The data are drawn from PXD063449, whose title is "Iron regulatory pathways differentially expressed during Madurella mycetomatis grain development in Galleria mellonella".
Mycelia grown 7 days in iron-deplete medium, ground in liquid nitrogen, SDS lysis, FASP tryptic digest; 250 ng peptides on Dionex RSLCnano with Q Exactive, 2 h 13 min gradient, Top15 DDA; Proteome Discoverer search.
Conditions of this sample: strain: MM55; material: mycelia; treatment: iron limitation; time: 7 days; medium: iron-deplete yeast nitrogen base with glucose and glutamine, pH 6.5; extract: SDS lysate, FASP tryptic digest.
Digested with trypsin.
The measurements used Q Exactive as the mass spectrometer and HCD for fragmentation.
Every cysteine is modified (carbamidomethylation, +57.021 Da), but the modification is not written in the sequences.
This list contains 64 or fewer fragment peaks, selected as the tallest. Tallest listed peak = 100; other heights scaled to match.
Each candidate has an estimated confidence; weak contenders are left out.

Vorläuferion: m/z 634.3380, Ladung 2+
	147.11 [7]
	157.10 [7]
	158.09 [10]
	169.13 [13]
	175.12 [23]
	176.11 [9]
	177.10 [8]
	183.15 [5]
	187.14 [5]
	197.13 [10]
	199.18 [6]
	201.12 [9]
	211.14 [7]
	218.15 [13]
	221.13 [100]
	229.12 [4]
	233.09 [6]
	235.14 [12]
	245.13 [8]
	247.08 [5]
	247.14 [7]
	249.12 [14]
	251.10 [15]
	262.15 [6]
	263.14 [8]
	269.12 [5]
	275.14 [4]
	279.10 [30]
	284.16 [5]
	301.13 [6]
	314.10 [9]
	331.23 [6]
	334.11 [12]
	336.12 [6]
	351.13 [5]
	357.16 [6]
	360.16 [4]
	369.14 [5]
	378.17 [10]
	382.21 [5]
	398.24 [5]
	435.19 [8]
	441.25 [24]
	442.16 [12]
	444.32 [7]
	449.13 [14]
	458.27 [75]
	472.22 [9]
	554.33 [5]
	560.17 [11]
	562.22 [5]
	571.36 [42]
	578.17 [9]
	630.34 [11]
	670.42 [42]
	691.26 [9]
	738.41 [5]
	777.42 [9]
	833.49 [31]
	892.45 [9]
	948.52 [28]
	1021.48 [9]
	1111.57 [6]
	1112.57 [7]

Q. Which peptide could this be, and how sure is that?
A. GVYDYVIPVSR, 99%

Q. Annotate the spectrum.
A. 175.12 -> y1 +R; 262.15 -> y2 +S; 458.27 -> y4 +PV; 571.36 -> y5 +I; 670.42 -> y6 +V; 833.49 -> y7 +Y; 948.52 -> y8 +D; 1111.57 -> y9 +Y; 157.10 -> b2 +GV; 435.19 -> b4 +YD; 158.09 -> y1-NH3; 245.13 -> y2-NH3; 441.25 -> y4-NH3; 554.33 -> y5-NH3; 284.16 -> int PVS; 378.17 -> int VYD; 442.16 -> int YDY; 1112.57 -> y9 isotope

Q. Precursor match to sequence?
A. The calculated m/z equals 634.3377; accordingly, the error equals +0.5 ppm.